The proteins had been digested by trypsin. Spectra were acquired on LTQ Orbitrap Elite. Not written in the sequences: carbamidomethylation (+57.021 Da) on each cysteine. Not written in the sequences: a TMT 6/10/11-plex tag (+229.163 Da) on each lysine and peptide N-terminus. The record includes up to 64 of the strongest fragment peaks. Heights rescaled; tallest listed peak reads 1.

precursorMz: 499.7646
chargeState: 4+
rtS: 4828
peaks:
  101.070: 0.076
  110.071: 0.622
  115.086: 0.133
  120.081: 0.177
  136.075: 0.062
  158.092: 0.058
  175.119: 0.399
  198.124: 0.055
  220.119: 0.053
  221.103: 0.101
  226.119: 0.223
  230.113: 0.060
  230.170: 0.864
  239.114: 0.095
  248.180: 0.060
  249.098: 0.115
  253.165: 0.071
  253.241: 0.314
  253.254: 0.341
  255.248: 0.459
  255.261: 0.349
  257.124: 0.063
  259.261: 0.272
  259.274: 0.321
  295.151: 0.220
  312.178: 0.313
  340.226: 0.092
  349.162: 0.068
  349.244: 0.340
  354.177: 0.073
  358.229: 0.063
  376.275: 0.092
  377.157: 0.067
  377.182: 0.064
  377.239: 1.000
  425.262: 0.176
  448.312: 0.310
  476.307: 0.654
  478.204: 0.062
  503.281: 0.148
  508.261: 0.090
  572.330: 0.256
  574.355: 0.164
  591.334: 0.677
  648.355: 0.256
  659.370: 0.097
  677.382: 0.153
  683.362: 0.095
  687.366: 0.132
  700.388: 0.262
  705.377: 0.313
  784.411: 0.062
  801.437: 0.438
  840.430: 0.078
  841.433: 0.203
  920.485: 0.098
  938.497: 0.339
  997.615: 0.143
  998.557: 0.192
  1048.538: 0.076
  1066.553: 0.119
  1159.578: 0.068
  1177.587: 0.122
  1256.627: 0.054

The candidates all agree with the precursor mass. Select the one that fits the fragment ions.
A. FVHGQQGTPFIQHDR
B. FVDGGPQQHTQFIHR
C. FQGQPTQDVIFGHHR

B; FVDGGPQQHTQFIHR.

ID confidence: 99%
What each peak is: 101.070 [imm. Q], 110.071 [imm. H], 120.081 [imm. F], 158.092 [y_1-17], 175.119 [y_1], 198.124 [int PQ-28], 221.103 [int HT-18], 226.119 [int PQ], 230.113 [int TQ], 230.170 [intact tag], 239.114 [int HT], 257.124 [int QQ], 295.151 [y_2-17], 312.178 [y_2], 349.244 [a_1], 354.177 [int PQQ], 377.182 [int TQF], 377.239 [b_1], 425.262 [y_3], 448.312 [a_2], 476.307 [b_2], 572.330 [y_4], 591.334 [b_3], 648.355 [b_4], 677.382 [a_5], 683.362 [y_5-17], 687.366 [b_5-18], 700.388 [y_5], 705.377 [b_5], 801.437 [y_6], 920.485 [y_7-18], 938.497 [y_7], 1048.538 [y_8-18], 1066.553 [y_8], 1177.587 [b_9-18]